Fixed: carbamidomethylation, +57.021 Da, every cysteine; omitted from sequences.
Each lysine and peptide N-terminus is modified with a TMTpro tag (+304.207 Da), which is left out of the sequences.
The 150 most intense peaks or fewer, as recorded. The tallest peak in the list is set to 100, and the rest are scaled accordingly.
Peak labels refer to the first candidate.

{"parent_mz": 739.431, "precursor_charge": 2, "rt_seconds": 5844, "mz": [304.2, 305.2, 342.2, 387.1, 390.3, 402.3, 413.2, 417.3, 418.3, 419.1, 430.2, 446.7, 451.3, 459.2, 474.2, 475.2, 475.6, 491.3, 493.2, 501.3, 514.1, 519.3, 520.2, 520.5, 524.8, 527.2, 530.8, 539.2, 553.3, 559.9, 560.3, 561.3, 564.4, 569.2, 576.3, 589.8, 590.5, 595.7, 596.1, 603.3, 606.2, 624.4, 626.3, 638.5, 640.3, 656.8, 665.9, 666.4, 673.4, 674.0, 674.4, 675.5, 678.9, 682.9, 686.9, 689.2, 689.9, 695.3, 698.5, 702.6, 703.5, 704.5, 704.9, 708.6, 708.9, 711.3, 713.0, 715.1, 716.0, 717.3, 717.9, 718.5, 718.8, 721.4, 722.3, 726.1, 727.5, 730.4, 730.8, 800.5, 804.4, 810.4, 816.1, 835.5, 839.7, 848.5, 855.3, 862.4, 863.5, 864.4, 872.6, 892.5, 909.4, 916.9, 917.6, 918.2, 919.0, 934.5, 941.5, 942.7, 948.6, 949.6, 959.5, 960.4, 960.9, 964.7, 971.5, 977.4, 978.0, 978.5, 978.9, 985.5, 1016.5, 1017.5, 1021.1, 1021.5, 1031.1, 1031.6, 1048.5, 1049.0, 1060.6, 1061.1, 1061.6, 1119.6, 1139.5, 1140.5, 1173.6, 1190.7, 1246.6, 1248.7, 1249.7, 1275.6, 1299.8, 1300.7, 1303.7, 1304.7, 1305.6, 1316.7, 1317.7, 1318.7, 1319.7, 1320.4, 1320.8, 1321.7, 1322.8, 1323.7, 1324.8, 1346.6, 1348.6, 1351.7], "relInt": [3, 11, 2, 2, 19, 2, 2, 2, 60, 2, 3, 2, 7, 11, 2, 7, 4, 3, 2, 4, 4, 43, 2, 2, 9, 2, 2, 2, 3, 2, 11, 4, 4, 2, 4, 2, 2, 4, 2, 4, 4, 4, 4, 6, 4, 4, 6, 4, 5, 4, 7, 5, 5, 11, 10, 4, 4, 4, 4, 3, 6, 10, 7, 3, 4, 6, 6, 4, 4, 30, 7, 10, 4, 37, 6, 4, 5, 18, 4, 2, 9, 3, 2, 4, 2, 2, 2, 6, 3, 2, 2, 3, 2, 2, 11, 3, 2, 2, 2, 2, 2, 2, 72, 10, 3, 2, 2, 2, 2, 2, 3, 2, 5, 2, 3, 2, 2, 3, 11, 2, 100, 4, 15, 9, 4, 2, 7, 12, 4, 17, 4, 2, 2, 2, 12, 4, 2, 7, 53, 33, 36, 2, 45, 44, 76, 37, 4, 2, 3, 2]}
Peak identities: a1 390.3, b1 418.3, b1 13C 419.1, y4 430.2, a2 491.3, b2-H2O 501.3, b2 519.3, b2 13C 520.2, b4 673.4, y6 674.4, precursor-H2O^2+ 730.4, b5 804.4, y8 862.4, y8 13C 863.5, b6 917.6, y9 959.5, y9 13C 960.4, b7 1048.5, y10 1060.6, b8 1119.6, b9 1190.7, b10 1303.7, b10 13C 1304.7
Candidate sequences:
* ITPGMLMAALR - confident, 99%
Calculated mass: 1476.8481 Da
Intensity explained: 33%
Backbone bonds with an ion: 10 of 10
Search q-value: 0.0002
From protein: Dihydroxy-acid dehydratase (ilvD, A0A291QDH3)
Protein's organism: Streptomyces formicae
Neutral mass: 1476.847 Da
Stretches of unproven order: none

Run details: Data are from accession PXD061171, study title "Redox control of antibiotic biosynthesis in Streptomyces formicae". organism=Streptomyces formicae. Experimental condition: material: whole-cell biomass; medium: SFM agar; time: 5 days growth. Digestion was done with trypsin. The mass spectrometer used was Orbitrap Eclipse, with CID as the fragmentation method. Fragment m/z values are accurate only to about 0.5.